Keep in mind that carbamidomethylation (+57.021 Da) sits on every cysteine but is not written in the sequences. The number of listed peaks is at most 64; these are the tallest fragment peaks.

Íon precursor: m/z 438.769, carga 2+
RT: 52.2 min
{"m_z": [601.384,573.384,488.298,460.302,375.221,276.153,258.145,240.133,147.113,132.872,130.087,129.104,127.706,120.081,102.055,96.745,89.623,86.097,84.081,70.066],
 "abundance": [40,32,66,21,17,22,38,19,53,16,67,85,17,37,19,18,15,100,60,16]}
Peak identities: y1+ = 147.113, y2+ = 276.153, b4+ = 488.298, b5+ = 601.384, y1-H2O+ = 129.104, y1-NH3+ = 130.087, y2-H2O+ = 258.145, a4+ = 460.302, a5+ = 573.384, immonium K-NH3 = 84.081, immonium L/I = 86.097, immonium E = 102.055, immonium F = 120.081
Sequence: RFALIEK
Probability: 99%
Close rivals: none in contention
Formula: C41H69N11O10
Share of listed intensity explained: 84%
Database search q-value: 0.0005
From protein: Elongation factor Ts (tsf, Q04HW4)
Location: 141-147
Stretches of unproven order: R1-L4

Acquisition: Organisms in this study: Streptococcus pneumoniae TIGR4 and Streptococcus pneumoniae D39. Proteolysis: trypsin. Spectra from Q Exactive HF.